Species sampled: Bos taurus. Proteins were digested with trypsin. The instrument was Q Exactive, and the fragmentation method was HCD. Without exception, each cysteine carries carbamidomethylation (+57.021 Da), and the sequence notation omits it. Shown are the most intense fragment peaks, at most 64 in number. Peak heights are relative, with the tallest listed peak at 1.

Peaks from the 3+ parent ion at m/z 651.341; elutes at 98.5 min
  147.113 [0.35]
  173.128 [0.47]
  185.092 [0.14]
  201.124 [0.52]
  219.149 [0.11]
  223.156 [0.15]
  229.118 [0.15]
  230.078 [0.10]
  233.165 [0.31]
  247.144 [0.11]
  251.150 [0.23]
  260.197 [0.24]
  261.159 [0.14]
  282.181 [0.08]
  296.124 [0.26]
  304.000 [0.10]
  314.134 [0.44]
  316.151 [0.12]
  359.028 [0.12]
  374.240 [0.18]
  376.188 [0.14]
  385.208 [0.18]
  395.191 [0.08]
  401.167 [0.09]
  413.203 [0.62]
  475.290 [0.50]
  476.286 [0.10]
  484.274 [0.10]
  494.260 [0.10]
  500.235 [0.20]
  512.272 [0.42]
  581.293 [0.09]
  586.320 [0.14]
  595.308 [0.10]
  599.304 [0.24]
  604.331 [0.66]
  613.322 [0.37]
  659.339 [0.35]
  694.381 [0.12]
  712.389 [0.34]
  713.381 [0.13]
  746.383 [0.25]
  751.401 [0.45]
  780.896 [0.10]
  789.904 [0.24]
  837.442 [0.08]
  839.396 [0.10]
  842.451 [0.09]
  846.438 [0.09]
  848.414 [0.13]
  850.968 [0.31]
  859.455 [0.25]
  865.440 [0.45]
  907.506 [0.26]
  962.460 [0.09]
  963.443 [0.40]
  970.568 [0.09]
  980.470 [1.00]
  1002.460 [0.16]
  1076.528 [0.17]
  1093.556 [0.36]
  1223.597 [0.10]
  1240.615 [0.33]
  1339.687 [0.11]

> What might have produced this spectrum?
ISPSEVVFLDNFETNLK
ID confidence: almost certain
Could also be: n/a

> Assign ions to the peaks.
147.113 = y1, 260.197 = y2, 374.240 = y3, 475.290 = y4, 604.331 = y5, 751.401 = y6, 865.440 = y7, 980.470 = y8, 1093.556 = y9, 1240.615 = y10, 1339.687 = y11, 201.124 = b2, 385.208 = b4, 613.322 = b6, 712.389 = b7, 859.455 = b8, 586.320 = y5-H2O, 848.414 = y7-NH3, 962.460 = y8-H2O, 963.443 = y8-NH3, 1076.528 = y9-NH3, 1223.597 = y10-NH3, 595.308 = b6-H2O, 694.381 = b7-H2O, 173.128 = a2, 185.092 = internal-SP, 219.149 = internal-VF-CO, 229.118 = internal-EV, 230.078 = internal-DN, 233.165 = internal-FL-CO, 247.144 = internal-VF, 261.159 = internal-FL, 296.124 = internal-PSE-H2O, 314.134 = internal-PSE, 316.151 = internal-SEV, 376.188 = internal-FLD, 401.167 = internal-SPSE, 413.203 = internal-PSEV, 512.272 = internal-PSEVV, 659.339 = internal-PSEVVF